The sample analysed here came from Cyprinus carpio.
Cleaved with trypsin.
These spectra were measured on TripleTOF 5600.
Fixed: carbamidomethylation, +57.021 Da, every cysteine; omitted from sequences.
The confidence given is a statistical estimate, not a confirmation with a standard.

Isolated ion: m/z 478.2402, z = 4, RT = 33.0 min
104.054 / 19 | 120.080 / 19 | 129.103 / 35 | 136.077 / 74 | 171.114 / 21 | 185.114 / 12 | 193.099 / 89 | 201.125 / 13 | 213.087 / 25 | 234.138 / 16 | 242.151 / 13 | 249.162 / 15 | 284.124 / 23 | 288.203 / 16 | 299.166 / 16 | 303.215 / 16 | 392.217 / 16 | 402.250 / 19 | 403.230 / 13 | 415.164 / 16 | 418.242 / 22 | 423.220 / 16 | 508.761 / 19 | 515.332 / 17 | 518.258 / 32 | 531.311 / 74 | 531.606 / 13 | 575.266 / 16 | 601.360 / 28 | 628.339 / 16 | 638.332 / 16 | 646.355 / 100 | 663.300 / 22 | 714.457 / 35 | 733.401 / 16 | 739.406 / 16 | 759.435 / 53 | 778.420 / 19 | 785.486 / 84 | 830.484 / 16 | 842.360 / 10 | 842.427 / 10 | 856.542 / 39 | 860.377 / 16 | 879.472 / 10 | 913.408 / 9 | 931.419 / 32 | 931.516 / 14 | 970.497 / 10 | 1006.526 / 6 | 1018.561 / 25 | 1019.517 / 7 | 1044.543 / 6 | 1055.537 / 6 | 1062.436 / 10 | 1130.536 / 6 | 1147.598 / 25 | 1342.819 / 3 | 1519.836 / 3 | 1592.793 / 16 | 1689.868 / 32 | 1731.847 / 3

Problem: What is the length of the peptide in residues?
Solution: 17 residues in total.

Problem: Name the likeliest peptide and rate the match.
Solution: GYPDAMKESTAIDLDRK
Match confidence: 99%

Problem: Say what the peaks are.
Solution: [(104.054, "imm. M"), (129.103, "y1-H2O"), (136.077, "imm. Y"), (193.099, "a2"), (284.124, "int(PDA)"), (303.215, "y2"), (415.164, "b4-H2O"), (418.242, "y3"), (423.220, "y15⁴⁺"), (531.606, "y14³⁺"), (628.339, "y5-H2O"), (646.355, "y5"), (759.435, "y6"), (830.484, "y7"), (931.516, "y8"), (1018.561, "y9"), (1062.436, "b10-H2O"), (1147.598, "y10"), (1592.793, "y14"), (1689.868, "y15")]